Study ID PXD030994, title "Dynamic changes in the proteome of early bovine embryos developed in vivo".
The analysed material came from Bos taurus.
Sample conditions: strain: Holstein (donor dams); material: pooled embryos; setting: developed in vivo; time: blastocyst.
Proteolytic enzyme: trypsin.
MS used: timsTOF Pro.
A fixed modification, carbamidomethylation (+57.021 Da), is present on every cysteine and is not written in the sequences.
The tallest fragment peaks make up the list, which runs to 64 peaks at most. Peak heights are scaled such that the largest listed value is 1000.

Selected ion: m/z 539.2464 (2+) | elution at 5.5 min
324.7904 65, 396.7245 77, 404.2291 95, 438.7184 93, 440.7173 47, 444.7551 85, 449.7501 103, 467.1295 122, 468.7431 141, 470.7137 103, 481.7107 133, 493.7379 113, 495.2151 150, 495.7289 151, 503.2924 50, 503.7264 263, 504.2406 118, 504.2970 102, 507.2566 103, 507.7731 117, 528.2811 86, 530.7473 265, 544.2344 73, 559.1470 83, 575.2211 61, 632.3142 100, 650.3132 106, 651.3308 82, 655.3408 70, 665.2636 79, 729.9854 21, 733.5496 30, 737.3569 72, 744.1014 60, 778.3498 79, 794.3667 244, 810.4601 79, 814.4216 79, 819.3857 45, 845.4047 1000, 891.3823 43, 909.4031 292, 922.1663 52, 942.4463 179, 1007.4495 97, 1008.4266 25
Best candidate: APDGSM(ox)VTQR
Probability: 0.99
Chemical formula: C42H72N14O17S; Calculated monoisotopic mass: 1076.4921 Da; Share of listed intensity explained: 49%; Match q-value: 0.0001; Protein match: Pyridoxal kinase (PDXK, Q0II59); Location: 209-218; Measured neutral mass: 1076.478 Da
What each peak is:
324.7904 65 <?>, 396.7245 77 <?>, 404.2291 95 <y3>, 438.7184 93 <?>, 440.7173 47 <?>, 444.7551 85 <?>, 449.7501 103 <?>, 467.1295 122 <?>, 468.7431 141 <?>, 470.7137 103 <?>, 481.7107 133 <?>, 493.7379 113 <?>, 495.2151 150 <y9-17^2>, 495.7289 151 <?>, 503.2924 50 <y4>, 503.7264 263 <y9^2>, 504.2406 118 <?>, 504.2970 102 <?>, 507.2566 103 <?>, 507.7731 117 <?>, 528.2811 86 <?>, 530.7473 265 <precursor-17^2>, 544.2344 73 <?>, 559.1470 83 <?>, 575.2211 61 <b6>, 632.3142 100 <y5-18>, 650.3132 106 <y5>, 651.3308 82 <?>, 655.3408 70 <?>, 665.2636 79 <?>, 729.9854 21 <?>, 733.5496 30 <?>, 737.3569 72 <y6>, 744.1014 60 <?>, 778.3498 79 <?>, 794.3667 244 <y7>, 810.4601 79 <?>, 814.4216 79 <?>, 819.3857 45 <?>, 845.4047 1000 <y8-64>, 891.3823 43 <y8-18>, 909.4031 292 <y8>, 922.1663 52 <?>, 942.4463 179 <?>, 1007.4495 97 <?>, 1008.4266 25 <?>